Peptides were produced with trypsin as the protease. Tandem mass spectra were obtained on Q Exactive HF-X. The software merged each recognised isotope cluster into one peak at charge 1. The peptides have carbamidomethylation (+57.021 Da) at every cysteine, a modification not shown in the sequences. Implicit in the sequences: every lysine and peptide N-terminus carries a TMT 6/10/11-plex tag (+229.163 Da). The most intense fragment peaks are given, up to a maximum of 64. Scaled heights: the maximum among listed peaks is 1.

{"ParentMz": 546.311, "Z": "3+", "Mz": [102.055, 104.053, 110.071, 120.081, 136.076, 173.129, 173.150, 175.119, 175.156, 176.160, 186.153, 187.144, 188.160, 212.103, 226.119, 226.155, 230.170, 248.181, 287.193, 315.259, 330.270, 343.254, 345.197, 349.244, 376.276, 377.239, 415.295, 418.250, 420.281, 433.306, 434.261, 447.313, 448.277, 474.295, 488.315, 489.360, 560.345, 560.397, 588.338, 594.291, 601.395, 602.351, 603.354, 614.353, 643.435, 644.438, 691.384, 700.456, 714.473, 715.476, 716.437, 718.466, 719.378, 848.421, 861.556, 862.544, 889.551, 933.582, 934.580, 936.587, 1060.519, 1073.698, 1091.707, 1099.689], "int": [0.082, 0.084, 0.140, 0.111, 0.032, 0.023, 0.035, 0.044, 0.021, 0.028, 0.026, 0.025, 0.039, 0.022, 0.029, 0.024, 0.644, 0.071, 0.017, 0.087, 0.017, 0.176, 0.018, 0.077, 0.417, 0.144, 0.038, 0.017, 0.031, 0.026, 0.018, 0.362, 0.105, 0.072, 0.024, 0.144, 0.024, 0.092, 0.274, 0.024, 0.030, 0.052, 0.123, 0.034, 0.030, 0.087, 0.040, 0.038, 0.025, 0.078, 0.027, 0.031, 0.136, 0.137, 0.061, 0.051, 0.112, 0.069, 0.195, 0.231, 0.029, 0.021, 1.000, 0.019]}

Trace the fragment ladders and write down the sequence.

The precursor ion at m/z 546.311 carries charge 3+, so its neutral mass is 1635.911 Da.

Starting from water plus a proton (19.018), the y series reads from the C-terminus:
y1 376.276: +357.258 = K(+229.16)
y2 447.313: +71.037 = A
y3 560.397: +113.084 = L/I
y5 718.466: +158.069 = a gap that may be A + S, or G + T (this step gives no order)
The gap from the last y ion to the whole peptide (MH+) is 918.45, which corresponds to an unread stretch

b fragments, read from the N-terminus, starting with one proton (1.007):
b1 343.254: +342.247 = L/I with the terminal +229.16
b2 474.295: +131.041 = M
b3 588.338: +114.043 = N
b4 719.378: +131.040 = M
b5 848.421: +129.043 = E

Given the precursor mass, the b ion at 848.421 and the y ion at 718.466 break bonds that are 71.04 apart: A

Combined: LMNMEA(158.069 Da)LAK. These steps give only the mass of each gap. Leu and Ile weigh the same, so both are written L.

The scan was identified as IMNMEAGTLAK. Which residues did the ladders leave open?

GT accounts for the 158.069 gap (calc. 158.069).
Its calculated mass is 1635.909 Da, and the precursor gives 1635.911.

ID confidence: very high, 99%
Fragment matches: 376.276 -> y1 +K | 447.313 -> y2 +A | 560.397 -> y3 +L | 718.466 -> y5 +GT | 343.254 -> b1 +I | 474.295 -> b2 +M | 588.338 -> b3 +N | 719.378 -> b4 +M | 848.421 -> b5 +E | 643.435 -> y4-18 | 700.456 -> y5-18 | 315.259 -> a1 | 560.345 -> a3 | 691.384 -> a4 | 102.055 -> imm(E) | 104.053 -> imm(M) | 230.170 -> tag ion